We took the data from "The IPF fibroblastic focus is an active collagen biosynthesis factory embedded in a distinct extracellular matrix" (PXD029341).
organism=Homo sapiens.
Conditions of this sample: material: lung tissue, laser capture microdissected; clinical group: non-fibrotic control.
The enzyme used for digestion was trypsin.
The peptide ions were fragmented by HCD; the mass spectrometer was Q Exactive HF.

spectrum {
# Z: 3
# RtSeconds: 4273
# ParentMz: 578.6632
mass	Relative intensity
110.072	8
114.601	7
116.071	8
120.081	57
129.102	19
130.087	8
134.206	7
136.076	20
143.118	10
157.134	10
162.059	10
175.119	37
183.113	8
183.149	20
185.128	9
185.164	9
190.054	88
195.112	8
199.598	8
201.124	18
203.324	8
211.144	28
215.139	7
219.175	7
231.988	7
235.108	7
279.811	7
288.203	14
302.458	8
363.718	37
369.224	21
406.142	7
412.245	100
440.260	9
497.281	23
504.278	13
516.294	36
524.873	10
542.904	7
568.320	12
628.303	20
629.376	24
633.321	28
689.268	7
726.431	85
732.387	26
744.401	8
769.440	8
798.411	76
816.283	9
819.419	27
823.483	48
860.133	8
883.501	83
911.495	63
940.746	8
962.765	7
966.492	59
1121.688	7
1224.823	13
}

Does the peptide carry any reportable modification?
No, there is none to report.

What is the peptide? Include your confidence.
- LRNEDLGLPPLFPPR - 99%

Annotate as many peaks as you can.
120.08  imm. F
175.12  y1
183.15  int(LP-CO)
195.11  int(PP)
211.14  int(LP)
363.72  y6 2+
369.22  y3
412.25  y7 2+
516.29  y4
628.30  b5
629.38  y5
726.43  y6
798.41  b7
823.48  y7
883.50  a8
911.50  b8